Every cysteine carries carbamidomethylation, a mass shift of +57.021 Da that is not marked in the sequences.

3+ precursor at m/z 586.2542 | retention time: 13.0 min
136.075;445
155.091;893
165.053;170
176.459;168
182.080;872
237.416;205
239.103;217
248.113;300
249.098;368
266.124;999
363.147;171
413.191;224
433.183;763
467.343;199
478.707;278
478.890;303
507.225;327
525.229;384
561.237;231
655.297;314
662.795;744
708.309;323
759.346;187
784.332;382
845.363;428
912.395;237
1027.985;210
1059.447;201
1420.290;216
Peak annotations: 182.080 is y1 | 239.103 is y2 | 433.183 is y4 | 561.237 is y5 | 708.309 is y6 | 845.363 is y7 | 266.124 is b2 | 655.297 is b6 | 784.332 is b7 | 912.395 is b8 | 525.229 is b9^2 | 662.795 is b11^2 | 478.707 is y8-NH3^2 | 248.113 is b2-H2O | 249.098 is b2-NH3 | 363.147 is b4-NH3 | 413.191 is int. QHF | 136.075 is immonium Y
Peptide: HQGGQFEQHFQHGGY
Certainty: 0.99
PTMs: none; Chemical formula: C78H101N25O23; Precursor mass error: -5.4 ppm; Matched intensity: 71%; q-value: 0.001; From protein: Protein FAM98A (Fam98a, Q3TJZ6); Species: Mus musculus; Residues the ladder does not order: H1-Q2, G3-F6, H12-G13

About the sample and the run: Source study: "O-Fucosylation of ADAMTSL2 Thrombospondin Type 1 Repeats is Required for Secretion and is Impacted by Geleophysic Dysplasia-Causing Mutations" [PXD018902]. The sample is from Mus musculus. Experimental condition: strain: HEK293T (expression host); material: purified recombinant ADAMTSL2-Myc-6xHis protein. Proteolysis was carried out with chymotrypsin. Acquisition: HCD on Q Exactive.